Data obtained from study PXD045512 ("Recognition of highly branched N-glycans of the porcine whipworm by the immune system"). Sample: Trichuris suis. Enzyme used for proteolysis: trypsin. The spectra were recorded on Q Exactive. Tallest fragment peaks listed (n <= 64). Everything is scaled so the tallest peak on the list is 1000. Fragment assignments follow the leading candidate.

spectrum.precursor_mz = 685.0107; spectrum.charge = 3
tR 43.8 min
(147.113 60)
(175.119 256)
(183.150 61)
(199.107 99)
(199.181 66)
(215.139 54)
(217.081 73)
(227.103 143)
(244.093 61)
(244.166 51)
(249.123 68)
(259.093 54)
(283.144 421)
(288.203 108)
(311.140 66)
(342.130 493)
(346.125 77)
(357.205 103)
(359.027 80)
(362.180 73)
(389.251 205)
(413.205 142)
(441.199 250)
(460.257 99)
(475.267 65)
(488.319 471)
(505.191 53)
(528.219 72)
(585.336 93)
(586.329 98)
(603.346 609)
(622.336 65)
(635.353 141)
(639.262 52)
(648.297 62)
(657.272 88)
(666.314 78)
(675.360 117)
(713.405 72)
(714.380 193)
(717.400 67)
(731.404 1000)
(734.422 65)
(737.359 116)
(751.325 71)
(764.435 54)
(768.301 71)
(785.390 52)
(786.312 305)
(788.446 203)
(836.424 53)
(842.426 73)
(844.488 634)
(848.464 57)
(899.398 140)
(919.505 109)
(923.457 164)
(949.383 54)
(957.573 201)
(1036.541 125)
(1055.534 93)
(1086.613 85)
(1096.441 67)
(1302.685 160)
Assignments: {"175.119": "y1 +R", "288.203": "y2 +L", "389.251": "y3 +T", "488.319": "y4 +V", "603.346": "y5 +D", "731.404": "y6 +Q", "844.488": "y7 +I", "957.573": "y8 +I", "1086.613": "y9 +E", "1302.685": "y11 +SE", "311.140": "b2 +FY", "751.325": "b6", "1096.441": "b9 +SEE", "585.336": "y5-18", "714.380": "y6-17", "357.205": "y6-18(2+)", "283.144": "a2", "199.107": "int(PE-28)", "215.139": "int(TL)", "217.081": "int(SE)", "227.103": "int(PE)", "244.093": "int(QD)", "259.093": "int(EE)", "342.130": "int(PED)", "346.125": "int(SEE)", "441.199": "int(PEDV)", "505.191": "int(YPED)", "657.272": "int(PEDVSE)"}
ID: FYPEDVSEEIIQDVTLR
Match probability: 0.99
Competing matches: none
Modified residues: none
Chemical formula: C92H141N21O32
Calculated mass: 2052.0052 Da
Explained intensity: 65%
Backbone bonds with an ion: 11 of 16
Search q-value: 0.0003
Order not shown by the fragments: F1-Y2, P3-V6, S7-E8